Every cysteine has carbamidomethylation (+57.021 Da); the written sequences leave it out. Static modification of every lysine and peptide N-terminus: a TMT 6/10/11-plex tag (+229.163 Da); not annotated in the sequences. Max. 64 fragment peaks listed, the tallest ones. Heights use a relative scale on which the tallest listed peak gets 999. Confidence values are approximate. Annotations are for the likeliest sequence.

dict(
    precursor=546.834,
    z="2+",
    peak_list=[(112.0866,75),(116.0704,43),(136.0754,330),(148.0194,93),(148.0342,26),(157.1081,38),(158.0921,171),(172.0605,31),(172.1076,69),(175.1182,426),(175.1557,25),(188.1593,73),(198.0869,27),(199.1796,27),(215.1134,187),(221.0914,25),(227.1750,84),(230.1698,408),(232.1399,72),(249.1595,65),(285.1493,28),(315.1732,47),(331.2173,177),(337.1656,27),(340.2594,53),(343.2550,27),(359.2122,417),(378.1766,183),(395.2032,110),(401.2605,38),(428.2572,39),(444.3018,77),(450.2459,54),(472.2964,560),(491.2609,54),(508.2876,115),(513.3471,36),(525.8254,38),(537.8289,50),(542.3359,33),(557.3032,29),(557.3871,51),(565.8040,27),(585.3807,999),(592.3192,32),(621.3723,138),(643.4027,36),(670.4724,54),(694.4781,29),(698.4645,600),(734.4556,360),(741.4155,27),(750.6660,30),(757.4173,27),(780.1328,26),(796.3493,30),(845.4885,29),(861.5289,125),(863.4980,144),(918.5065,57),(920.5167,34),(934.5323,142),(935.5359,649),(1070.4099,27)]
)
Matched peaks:
- 175.1182: y_1
- 232.1399: y_2
- 395.2032: y_3
- 508.2876: y_4
- 621.3723: y_5
- 734.4556: y_6
- 359.2122: b_1
- 472.2964: b_2
- 585.3807: b_3
- 698.4645: b_4
- 861.5289: b_5
- 157.1081: y_1-H2O
- 158.0921: y_1-NH3
- 215.1134: y_2-NH3
- 378.1766: y_3-NH3
- 491.2609: y_4-NH3
- 331.2173: a_1
- 444.3018: a_2
- 557.3871: a_3
- 670.4724: a_4
- 537.8289: precursor-H2O++
- 199.1796: int. LL-CO
- 221.0914: int. YG
- 227.1750: int. LL
- 340.2594: int. LLL
- 112.0866: imm(R-NH3)
- 136.0754: imm(Y)
- 230.1698: intact tag
Possible peptides:
1. ELLLYGR, confident, 99%
PTMs: only the fixed ones
Intensity explained: 73%
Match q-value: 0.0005
Protein's organism: Mus musculus
Observed mass: 1091.653 Da

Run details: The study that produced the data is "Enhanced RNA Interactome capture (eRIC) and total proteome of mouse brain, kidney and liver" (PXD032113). Species sampled: Mus musculus. Experimental condition: strain: C57BL/6J; genotype: wild type. The peptides come from proteins digested with trypsin. Spectra were acquired on Orbitrap Fusion Lumos.